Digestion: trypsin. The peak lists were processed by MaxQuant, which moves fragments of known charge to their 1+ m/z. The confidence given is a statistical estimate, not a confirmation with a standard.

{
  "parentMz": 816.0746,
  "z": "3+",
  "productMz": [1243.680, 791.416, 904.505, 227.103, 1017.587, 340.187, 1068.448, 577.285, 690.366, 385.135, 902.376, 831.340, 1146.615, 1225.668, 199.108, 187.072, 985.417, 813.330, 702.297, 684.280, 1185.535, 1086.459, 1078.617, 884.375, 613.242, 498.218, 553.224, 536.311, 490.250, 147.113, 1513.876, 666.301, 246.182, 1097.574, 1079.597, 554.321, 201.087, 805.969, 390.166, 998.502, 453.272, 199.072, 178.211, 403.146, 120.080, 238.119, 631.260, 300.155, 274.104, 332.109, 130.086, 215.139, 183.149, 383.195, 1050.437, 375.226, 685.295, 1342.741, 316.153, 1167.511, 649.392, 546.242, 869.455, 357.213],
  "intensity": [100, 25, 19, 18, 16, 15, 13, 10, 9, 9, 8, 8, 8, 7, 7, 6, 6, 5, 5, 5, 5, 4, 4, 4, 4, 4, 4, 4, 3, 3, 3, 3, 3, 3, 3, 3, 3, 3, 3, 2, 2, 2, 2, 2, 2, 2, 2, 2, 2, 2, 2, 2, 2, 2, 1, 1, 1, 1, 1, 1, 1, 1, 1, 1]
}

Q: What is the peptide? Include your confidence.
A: {"ESGELDAEATTVPELLTLSDEVK": 0.99}

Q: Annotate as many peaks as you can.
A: 130.086 y1-NH3+ | 147.113 y1+ | 187.072 int GE | 199.072 b2-H2O+ | 199.108 int PE-CO | 201.087 int AE | 215.139 int LT | 227.103 int PE | 246.182 y2+ | 274.104 b3+ | 300.155 int GEL | 316.153 int LSD | 332.109 int SDE | 340.187 int PEL | 357.213 y3-H2O+ | 375.226 y3+ | 385.135 b4-H2O+ | 403.146 b4+ | 453.272 int PELL | 490.250 y4+ | 498.218 b5-H2O+ | 554.321 int PELLT | 577.285 y5+ | 613.242 b6-H2O+ | 631.260 b6+ | 684.280 b7-H2O+ | 690.366 y6+ | 702.297 b7+ | 791.416 y7+ | 813.330 b8-H2O+ | 831.340 b8+ | 902.376 b9+ | 904.505 y8+ | 985.417 b10-H2O+ | 1017.587 y9+ | 1086.459 b11-H2O+ | 1185.535 b12-H2O+ | 1225.668 y11-H2O+ | 1243.680 y11+ | 1342.741 y12+